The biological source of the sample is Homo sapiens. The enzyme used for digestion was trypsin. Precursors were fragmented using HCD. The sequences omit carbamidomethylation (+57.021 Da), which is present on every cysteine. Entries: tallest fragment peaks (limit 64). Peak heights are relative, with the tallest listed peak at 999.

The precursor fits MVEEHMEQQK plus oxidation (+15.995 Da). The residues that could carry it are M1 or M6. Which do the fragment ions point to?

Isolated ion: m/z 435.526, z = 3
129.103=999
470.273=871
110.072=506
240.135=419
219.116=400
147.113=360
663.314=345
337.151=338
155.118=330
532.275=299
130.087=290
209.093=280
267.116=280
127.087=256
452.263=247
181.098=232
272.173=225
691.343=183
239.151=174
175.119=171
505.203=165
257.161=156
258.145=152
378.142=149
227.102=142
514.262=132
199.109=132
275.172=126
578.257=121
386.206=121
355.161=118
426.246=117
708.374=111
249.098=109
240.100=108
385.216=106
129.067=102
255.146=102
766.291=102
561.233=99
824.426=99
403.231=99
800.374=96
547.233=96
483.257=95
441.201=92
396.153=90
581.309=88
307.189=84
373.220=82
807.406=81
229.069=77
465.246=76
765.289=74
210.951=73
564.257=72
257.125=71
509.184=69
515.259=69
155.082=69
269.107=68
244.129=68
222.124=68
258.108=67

y5 at 663.314 and y6 at 800.374 will fit M1 but will not fit M6. The modification is located at M1, i.e. M(+15.99)VEEHMEQQK.

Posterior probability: 99%
Ions assigned:
ion	m/z
y1-H2O	129.103
Imm-H	110.072
a2	219.116
y1	147.113
y5	663.314
y4	532.275
y1-NH3	130.087
y2-H2O	257.161
y2-NH3	258.145
int EEH-H2O	378.142
y4-H2O	514.262
y2	275.172
b5-CH4SO	578.257
y3-NH3	386.206
y3	403.231
y6	800.374
b4-CH4SO	441.201
int EEH	396.153